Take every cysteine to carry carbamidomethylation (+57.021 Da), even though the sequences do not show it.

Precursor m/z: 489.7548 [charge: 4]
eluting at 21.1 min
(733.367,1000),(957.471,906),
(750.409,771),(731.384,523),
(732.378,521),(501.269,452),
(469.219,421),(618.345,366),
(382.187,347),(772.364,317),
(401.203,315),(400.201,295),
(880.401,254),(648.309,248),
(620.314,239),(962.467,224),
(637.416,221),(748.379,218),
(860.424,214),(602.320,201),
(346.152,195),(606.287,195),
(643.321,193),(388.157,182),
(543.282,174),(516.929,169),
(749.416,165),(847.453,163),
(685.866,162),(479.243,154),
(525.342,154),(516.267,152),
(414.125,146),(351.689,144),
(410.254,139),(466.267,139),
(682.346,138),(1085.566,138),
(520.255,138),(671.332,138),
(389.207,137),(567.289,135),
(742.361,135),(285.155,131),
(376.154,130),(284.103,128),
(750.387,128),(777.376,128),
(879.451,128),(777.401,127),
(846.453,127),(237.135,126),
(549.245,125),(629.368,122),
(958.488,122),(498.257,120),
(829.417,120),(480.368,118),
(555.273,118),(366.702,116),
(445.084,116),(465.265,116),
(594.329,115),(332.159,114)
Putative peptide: HVYSVGEVKPEHQGVYK, probability 99%
Mods: none; Molecular formula: C89H134N24O26; Calculated monoisotopic mass: 1954.9901 Da; Share of listed intensity explained: 33%; Backbone bonds with an ion: 11 of 16; Precursor neutral mass: 1954.990 Da
Matched peaks: {"y_8": 957.471, "y_6": 731.384, "b_4-H2O": 469.219, "b_3-H2O": 382.187, "b_7": 772.364, "b_3": 400.201, "internal-PEHQGV": 648.309, "y_7": 860.424, "b_6": 643.321, "y_9 2+": 543.282, "y_12 2+": 685.866, "y_8 2+": 479.243, "y_4": 466.267, "y_9": 1085.566, "internal-QGV": 285.155, "b_2": 237.135, "internal-PEHQG": 549.245, "y_5": 594.329}

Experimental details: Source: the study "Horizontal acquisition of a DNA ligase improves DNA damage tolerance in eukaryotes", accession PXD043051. Species of origin: Adineta vaga. The sample: material: whole animal soluble protein extract. The digesting enzyme was trypsin. Spectrometer: timsTOF Pro.